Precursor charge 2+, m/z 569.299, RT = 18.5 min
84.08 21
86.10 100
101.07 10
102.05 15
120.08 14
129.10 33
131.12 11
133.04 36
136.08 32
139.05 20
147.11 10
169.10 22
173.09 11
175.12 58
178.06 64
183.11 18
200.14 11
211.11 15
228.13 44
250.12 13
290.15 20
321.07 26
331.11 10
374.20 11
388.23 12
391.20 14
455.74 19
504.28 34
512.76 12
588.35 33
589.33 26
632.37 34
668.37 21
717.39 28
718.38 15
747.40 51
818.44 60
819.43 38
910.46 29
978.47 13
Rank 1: LNYN[Deamidated]KLTDR
Assignment confidence: 0.99
Modifications: deamidation on N4; Elemental formula: C49H80N14O17; Theoretical neutral mass: 1136.5826 Da; Backbone bonds with an ion: 8 of 8; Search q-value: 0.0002; Protein: Prolargin (PRELP, P51888); Protein positions: 273-281; Taxon: Homo sapiens; Residues whose order the peaks leave open: none
Peak annotations: immonium K-NH3 at 84.08 | immonium L/I at 86.10 | immonium Y at 136.08 | y1 at 175.12 | a2 at 200.14 | b2-NH3 at 211.11 | b2 at 228.13 | y2 at 290.15 | b6^2 at 374.20 | b3 at 391.20 | y7^2 at 455.74 | y4 at 504.28 | y8^2 at 512.76 | y5 at 632.37 | b6 at 747.40 | y7 at 910.46

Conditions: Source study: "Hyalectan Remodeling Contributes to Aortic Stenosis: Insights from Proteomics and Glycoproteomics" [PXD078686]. This sample is of Homo sapiens origin. The sample: material: aortic valve leaflet; extract: 4 M guanidine hydrochloride extract (core matrisome), deglycosylated. Protease for the digest: trypsin. Instrument and fragmentation method: Q Exactive HF, HCD.